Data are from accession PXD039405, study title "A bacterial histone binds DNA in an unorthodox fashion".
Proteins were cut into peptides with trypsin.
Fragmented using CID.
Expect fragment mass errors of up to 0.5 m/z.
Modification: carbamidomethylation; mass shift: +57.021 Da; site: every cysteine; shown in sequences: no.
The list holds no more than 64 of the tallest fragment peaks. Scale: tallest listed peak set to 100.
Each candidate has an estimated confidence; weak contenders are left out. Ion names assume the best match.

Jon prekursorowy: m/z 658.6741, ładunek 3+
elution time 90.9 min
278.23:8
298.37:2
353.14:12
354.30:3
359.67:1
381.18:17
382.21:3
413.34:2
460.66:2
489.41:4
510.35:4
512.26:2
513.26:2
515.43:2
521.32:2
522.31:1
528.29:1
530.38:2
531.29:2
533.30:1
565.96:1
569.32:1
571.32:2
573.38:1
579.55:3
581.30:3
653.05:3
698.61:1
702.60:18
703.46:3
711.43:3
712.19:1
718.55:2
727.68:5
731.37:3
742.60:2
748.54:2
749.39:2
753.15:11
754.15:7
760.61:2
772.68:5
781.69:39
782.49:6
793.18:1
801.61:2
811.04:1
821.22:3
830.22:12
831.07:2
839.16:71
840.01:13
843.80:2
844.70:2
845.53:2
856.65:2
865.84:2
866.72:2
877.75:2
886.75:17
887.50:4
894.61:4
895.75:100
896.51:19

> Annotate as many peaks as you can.
895.75	y17++
839.16	y16++
781.69	b16++ or y15++
702.60	y13++
886.75	y17-H2O++ or y17-NH3++
830.22	y16-H2O++ or y16-NH3++
753.15	y14++
510.35	y4
489.41	y9++
581.30	y5

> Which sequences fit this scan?
#1 ALLDGTVDVIGSDHAPHTR | 99%